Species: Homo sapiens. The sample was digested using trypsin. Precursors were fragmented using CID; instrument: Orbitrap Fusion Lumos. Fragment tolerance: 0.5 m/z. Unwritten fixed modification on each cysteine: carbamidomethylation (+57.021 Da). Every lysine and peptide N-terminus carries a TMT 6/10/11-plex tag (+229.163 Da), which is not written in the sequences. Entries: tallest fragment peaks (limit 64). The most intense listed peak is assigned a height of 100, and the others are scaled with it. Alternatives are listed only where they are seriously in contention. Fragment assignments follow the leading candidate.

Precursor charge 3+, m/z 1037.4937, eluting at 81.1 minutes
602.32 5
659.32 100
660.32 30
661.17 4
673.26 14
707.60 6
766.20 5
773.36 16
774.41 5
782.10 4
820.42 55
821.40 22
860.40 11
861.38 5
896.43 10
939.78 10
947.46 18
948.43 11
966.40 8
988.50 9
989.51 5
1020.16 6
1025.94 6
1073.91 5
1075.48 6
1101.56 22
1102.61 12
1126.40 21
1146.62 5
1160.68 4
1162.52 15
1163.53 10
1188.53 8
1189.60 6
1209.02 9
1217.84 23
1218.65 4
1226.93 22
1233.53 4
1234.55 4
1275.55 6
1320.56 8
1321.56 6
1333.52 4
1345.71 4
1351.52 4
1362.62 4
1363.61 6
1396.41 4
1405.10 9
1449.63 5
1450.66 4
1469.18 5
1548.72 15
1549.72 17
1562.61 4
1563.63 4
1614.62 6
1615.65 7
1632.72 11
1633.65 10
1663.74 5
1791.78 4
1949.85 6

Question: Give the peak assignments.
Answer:
659.32	y5
773.36	y6
860.40	y7
947.46	y8
1075.48	y9
1162.52	y10
1233.53	y11
1320.56	y12
1562.61	y14
782.10	y14 2+
602.32	b3
673.26	b4
820.42	b5
988.50	b7
1101.56	b8
1188.53	b9
1275.55	b10
1362.62	b11
1449.63	b12
1548.72	b13
896.43	b15 2+
939.78	b16 2+
1126.40	b20 2+
1226.93	b22 2+
1405.10	b25 2+
1345.71	b11-NH3
1217.84	b22-H2O 2+
660.32	y5 isotope
774.41	y6 isotope
821.40	b5 isotope
861.38	y7 isotope
948.43	y8 isotope
989.51	b7 isotope
1102.61	b8 isotope
1163.53	y10 isotope
1189.60	b9 isotope
1234.55	y11 isotope
1321.56	y12 isotope
1450.66	b12 isotope
1549.72	b13 isotope
1563.63	y14 isotope

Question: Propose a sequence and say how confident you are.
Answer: DEQAFPALSSSSVNQSASQSSNPCVQR (confidence 99%)

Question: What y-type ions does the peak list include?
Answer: y5, y6, y7, y8, y9, y10, y11, y12 and y14.

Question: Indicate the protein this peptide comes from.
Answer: OTU domain-containing protein 4 (OTUD4, Q01804), residues 466 to 492.

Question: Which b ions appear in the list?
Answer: b3, b4, b5, b7, b8, b9, b10, b11, b12, b13, b15, b16, b20, b22 and b25.

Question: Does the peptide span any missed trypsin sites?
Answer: None.